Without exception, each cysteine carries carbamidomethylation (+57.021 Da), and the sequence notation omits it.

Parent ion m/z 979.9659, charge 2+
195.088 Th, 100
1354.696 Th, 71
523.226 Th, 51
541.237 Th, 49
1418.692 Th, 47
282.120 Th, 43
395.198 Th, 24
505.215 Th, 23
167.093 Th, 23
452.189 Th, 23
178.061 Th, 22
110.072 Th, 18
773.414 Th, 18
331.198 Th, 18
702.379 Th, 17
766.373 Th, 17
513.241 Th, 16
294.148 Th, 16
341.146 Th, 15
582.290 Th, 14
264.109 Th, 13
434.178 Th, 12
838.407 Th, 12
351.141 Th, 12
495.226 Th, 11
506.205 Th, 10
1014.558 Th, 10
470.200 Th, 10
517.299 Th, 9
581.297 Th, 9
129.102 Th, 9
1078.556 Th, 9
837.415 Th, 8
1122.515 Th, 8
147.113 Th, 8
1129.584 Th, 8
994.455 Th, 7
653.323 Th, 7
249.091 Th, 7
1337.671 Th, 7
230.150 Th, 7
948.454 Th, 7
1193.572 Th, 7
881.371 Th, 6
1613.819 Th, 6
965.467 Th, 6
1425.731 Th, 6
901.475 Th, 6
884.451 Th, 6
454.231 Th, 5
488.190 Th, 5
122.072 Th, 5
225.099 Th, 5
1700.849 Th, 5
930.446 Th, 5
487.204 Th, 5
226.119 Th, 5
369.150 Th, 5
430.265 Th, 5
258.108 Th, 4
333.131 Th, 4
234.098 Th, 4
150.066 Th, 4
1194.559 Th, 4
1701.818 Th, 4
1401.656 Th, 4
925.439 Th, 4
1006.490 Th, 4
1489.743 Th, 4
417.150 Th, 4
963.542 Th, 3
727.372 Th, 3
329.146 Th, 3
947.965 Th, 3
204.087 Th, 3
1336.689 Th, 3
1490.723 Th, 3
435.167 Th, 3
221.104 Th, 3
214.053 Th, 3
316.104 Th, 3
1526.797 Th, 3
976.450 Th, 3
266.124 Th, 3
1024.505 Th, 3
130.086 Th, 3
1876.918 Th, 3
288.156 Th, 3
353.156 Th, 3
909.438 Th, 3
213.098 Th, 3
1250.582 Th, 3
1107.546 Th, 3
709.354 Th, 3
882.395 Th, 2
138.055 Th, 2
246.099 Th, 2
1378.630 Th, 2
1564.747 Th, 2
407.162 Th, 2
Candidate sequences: {"GHSSTAPQDLQAGQSVTM[Oxidation]K": "99%"}
Mods: oxidation on M18 | Elemental formula: C79H131N25O31S | Error: +0.5 ppm | Matched intensity: 79% | Measured neutral mass: 1957.917 Da
Peak annotations:
110.072: imm. H
129.102: y1-H2O
130.086: y1-NH3
147.113: y1
167.093: a2
195.088: b2
225.099: int HS
226.119: int PQ
230.150: y2-CH4SO
249.091: int TM[Oxidation]
264.109: b3-H2O
282.120: b3
288.156: int SVT
294.148: y2
331.198: y3-CH4SO
341.146: int PQD
351.141: b4-H2O
369.150: b4
395.198: y3
430.265: y4-CH4SO
452.189: b5-H2O
454.231: int PQDL
470.200: b5
513.241: a6
517.299: y5-CH4SO
523.226: b6-H2O
541.237: b6
581.297: y5
582.290: int PQDLQ
653.323: int PQDLQA
702.379: y7-CH4SO
709.354: y6
766.373: y7
773.414: y8-CH4SO
837.415: y8
881.371: b9
901.475: y9-CH4SO
947.965: precursor-CH4SO 2+
948.454: y9-NH3
965.467: y9
976.450: b10-H2O
994.455: b10
1014.558: y10-CH4SO
1078.556: y10
1122.515: b11
1129.584: y11-CH4SO
1193.572: b12
1250.582: b13
1354.696: y13-CH4SO
1378.630: b14
1401.656: y13-NH3
1418.692: y13
1425.731: y14-CH4SO
1489.743: y14
1564.747: b16
1613.819: y16-CH4SO
1700.849: y17-CH4SO

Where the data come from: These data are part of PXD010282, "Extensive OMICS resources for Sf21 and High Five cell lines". The study covers Spodoptera frugiperda and Trichoplusia ni. Recorded for this sample: strain: Sf21; material: cells; extract: tryptic peptides, high pH reversed-phase prefractionated; method: MaxQuant Andromeda peak list, HCD FTMS. Digested with trypsin. Fragment peaks have been charge-reduced to 1+ wherever their charge could be determined.